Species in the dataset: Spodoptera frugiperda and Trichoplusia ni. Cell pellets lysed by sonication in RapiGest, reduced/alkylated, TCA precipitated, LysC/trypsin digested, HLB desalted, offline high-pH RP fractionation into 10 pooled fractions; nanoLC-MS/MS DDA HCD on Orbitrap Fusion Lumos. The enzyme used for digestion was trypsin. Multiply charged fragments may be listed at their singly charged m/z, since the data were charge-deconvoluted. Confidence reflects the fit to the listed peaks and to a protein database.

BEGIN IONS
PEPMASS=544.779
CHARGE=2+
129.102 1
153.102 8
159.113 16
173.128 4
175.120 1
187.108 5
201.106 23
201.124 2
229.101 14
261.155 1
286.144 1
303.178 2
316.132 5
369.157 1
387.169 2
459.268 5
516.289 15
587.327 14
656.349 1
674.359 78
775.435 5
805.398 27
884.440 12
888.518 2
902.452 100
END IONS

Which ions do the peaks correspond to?
175.120  y1 +R
303.178  y3 +AG
459.268  y5 +GV
516.289  y6 +G
587.327  y7 +A
674.359  y8 +S
805.398  y9 +M
902.452  y10 +P
187.108  b2 +SV
656.349  y8-18
884.440  y10-18
159.113  a2
201.106  int(PM-28)
229.101  int(PM)
316.132  int(PMS)
387.169  int(PMSA)

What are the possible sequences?
SVPMSAGGVAGR [99%]

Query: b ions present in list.
b2.

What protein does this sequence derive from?
Uncharacterized protein LOC118277469 isoform X1 (LOC118277469, A0A9R0EX24, Spodoptera frugiperda), residues 9075 to 9086; the same sequence is also encoded elsewhere (other genes: 2).

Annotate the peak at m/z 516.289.
You are looking at y6 at m/z 516.289, which corresponds to the last 6 residues (GGVAGR), charge 1+.

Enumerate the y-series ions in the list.
y1, y3, y5, y6, y7, y8, y9 and y10.